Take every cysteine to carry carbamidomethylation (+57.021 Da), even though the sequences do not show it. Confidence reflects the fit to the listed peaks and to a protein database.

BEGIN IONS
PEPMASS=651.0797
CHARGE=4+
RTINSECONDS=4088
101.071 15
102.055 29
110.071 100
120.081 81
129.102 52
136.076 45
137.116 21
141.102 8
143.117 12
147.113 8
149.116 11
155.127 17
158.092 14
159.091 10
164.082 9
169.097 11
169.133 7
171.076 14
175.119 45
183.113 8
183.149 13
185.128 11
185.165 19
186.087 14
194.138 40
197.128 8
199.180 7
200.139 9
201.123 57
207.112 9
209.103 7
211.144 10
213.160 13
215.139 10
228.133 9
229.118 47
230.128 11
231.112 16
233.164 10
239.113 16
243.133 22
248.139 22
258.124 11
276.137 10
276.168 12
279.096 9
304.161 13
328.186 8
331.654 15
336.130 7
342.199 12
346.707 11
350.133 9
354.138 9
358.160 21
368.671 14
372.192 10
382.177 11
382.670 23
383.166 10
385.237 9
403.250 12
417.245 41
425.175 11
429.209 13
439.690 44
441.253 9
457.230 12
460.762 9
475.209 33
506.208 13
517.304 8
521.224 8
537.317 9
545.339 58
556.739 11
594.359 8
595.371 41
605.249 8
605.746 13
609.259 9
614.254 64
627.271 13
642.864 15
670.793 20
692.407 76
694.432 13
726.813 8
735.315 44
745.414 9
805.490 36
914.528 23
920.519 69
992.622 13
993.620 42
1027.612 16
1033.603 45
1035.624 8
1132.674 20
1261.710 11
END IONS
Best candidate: N(deam)THATTHNAYDLEVIDIFKIER, probability 95%
Modified residues: deamidation on N1 | Molecular formula: C115H177N31O38 | Mass error: +1.0 ppm | Bonds covered: 18 of 21 | Protein: Poly [ADP-ribose] polymerase 1 (PARP1, P09874) | Location: 820-841 | Protein's organism: Homo sapiens | Precursor neutral mass: 2600.290 Da | Order not fixed by the main ion series: N1-H3
Ions assigned: [(175.119, "y(1)"), (304.161, "y(2)"), (417.245, "y(3)"), (545.339, "y(4)"), (692.407, "y(5)"), (346.707, "y(5)++"), (805.490, "y(6)"), (403.250, "y(6)++"), (920.519, "y(7)"), (460.762, "y(7)++"), (1033.603, "y(8)"), (517.304, "y(8)++"), (1132.674, "y(9)"), (1261.710, "y(10)"), (745.414, "y(12)++"), (354.138, "b(3)"), (425.175, "b(4)"), (627.271, "b(6)"), (382.670, "b(7)++"), (439.690, "b(8)++"), (475.209, "b(9)++"), (556.739, "b(10)++"), (614.254, "b(11)++"), (670.793, "b(12)++"), (735.315, "b(13)++"), (158.092, "y(1)-NH3"), (336.130, "b(3)-H2O"), (609.259, "b(6)-H2O"), (605.249, "b(11)-H2O++"), (605.746, "b(11)-NH3++"), (185.165, "int VI-CO"), (186.087, "int NA"), (201.123, "int DL-CO"), (209.103, "int HA"), (213.160, "int VI"), (215.139, "int LE-CO"), (229.118, "int DL"), (239.113, "int TH"), (243.133, "int LE"), (276.168, "int FK"), (279.096, "int YD"), (328.186, "int VID"), (342.199, "int LEV"), (350.133, "int AYD"), (358.160, "int DLE"), (457.230, "int DLEV"), (521.224, "int YDLE"), (102.055, "imm E"), (110.071, "imm H"), (120.081, "imm F"), (136.076, "imm Y")]

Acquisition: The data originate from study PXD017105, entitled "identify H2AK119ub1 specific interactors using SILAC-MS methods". The origin of the sample is Homo sapiens. The sample: strain: HEK293T; material: nuclear extract pull-down; extract: mononucleosome pull-down, in-gel digest; bait: H2AK119ub1 mononucleosome and unmodified H2A mononucleosome mixed. The enzyme used for digestion was trypsin. Mass spectrometer: Q Exactive. Fragmentation method: HCD.